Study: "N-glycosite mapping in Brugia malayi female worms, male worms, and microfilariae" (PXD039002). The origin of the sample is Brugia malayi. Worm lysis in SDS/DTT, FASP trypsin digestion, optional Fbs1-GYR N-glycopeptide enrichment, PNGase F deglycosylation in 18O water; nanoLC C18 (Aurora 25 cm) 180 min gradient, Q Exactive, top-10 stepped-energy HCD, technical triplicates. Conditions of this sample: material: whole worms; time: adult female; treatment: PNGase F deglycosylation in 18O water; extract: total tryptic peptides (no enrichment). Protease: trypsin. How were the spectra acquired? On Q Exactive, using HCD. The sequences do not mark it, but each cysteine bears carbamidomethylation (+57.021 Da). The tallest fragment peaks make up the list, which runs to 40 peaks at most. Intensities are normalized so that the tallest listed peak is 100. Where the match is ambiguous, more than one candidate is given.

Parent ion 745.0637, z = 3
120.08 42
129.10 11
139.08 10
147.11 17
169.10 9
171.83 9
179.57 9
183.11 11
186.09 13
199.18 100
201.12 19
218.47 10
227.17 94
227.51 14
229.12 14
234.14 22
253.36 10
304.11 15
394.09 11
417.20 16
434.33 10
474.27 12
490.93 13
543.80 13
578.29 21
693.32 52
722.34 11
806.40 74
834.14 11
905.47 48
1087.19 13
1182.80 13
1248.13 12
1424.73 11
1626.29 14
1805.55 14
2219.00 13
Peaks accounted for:
- 147.11: y1 +K
- 234.14: y2 +S
- 578.29: y5 +ACL
- 693.32: y6 +D
- 806.40: y7 +L
- 905.47: y8 +V
- 227.17: b2 +LL
- 129.10: y1-H2O
- 199.18: a2
- 183.11: internal-VT-H2O
- 186.09: internal-AN
- 201.12: internal-VT
- 229.12: internal-DL
- 304.11: internal-TSD
- 417.20: internal-TSDL
Interpretation: LLVTSDLSSVANQVLDACLSK
Conf.: 90%
Intensity explained: 65%
Backbone bonds with an ion: 7 of 20
Taxon: Brugia malayi
Observed mass: 2232.169 Da
Residues the ladder does not order: V3-Q13, A17-L19